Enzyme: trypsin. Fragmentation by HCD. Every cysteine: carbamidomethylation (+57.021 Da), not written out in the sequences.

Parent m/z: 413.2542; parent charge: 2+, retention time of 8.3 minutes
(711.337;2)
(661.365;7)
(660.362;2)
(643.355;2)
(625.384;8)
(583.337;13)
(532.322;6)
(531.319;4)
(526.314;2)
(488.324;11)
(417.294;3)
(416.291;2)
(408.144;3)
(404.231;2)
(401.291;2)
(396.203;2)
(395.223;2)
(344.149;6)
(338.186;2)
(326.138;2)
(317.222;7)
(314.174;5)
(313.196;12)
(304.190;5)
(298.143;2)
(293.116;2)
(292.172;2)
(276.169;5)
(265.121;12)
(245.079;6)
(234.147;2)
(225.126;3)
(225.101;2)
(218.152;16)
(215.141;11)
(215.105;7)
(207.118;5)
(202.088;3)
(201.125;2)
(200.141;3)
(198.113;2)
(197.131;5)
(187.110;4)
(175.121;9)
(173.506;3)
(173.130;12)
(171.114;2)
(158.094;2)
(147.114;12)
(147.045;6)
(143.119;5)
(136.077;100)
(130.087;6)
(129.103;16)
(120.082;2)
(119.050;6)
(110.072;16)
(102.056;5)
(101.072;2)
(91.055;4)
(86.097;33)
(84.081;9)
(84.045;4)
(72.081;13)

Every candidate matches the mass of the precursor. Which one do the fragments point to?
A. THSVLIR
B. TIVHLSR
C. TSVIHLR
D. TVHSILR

Answer D: TVHSILR. Compare the matched b and y ions: 2 for A, 2 for B, 1 for C and 7 for D.

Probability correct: 95%
Interpreted peaks:
* 86.097 = immonium L/I
* 110.072 = immonium H
* 72.081 = immonium V
* 313.196 = y5(2+)
* 173.130 = a2
* 488.324 = y4
* 175.121 = y1
* 625.384 = y5
* 304.190 = y5-H2O(2+)
* 201.125 = b2
* 338.186 = b3
* 401.291 = y3
* 158.094 = y1-NH3
Another precursor seems to contribute: YEDVVAK, charge 2, m/z 412.22; its peaks: y1 147.114, y2 218.152, b2 293.116, y3 317.222, b3 408.144, y4 416.291, y5 531.319, y6 660.362